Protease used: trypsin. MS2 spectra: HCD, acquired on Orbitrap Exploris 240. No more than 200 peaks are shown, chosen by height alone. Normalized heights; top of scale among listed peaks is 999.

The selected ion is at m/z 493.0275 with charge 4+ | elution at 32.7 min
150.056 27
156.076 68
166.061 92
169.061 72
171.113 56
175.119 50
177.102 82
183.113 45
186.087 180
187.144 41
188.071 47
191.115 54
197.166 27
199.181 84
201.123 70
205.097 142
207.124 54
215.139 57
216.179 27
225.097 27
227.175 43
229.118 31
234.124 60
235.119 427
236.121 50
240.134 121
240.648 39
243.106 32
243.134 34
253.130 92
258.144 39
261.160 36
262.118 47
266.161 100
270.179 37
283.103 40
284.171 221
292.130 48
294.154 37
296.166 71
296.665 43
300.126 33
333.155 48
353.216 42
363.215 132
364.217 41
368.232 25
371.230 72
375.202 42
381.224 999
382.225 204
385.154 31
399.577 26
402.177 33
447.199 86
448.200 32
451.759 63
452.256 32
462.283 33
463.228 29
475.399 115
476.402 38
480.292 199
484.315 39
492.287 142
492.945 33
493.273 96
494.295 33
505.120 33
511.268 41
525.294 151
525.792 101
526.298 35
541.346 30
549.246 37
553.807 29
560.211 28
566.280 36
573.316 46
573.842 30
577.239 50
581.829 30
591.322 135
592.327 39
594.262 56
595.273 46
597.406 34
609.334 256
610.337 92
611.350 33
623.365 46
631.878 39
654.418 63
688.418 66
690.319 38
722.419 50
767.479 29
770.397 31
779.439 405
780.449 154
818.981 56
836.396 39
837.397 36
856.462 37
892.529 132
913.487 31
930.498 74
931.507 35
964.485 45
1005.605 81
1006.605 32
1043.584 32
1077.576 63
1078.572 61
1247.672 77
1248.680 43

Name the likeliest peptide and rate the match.
* FGQNFLEKLIGIEVPHK	0.99

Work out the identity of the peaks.
284.17 y2
381.22 y3
191.12 y3++
480.29 y4
240.65 y4++
609.33 y5
722.42 y6
779.44 y7
892.53 y8
1005.61 y9
631.88 y11++
688.42 y12++
818.98 y14++
205.10 b2
333.16 b3
447.20 b4
594.26 b5
836.40 b7
964.49 b8
1077.58 b9
1247.67 b11
266.16 y2-H2O
363.22 y3-H2O
462.28 y4-H2O
591.32 y5-H2O
296.17 y5-H2O++
623.37 y11-NH3++
577.24 b5-NH3
690.32 b6-NH3
177.10 a2
171.11 IG internal
186.09 GQ internal
199.18 LI-CO internal
201.12 EV-CO internal
207.12 PH-CO internal
215.14 LE-CO internal
227.18 LI internal
229.12 EV internal
234.12 NF-CO internal
235.12 PH internal
240.13 EK-H2O internal
243.13 LE internal
258.14 EK internal
261.16 FL internal
262.12 NF internal
353.22 LEK-H2O internal
371.23 LEK internal
375.20 NFL internal
463.23 EVPH internal
484.32 LEKL internal
236.12 PH internal isotope
296.67 y5-H2O++ isotope
364.22 y3-H2O isotope
382.23 y3 isotope
448.20 b4 isotope
592.33 y5-H2O isotope
610.34 y5 isotope
780.45 y7 isotope
837.40 b7 isotope
1006.61 y9 isotope
1078.57 b9 isotope
1248.68 b11 isotope

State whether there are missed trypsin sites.
n = 1; after K8.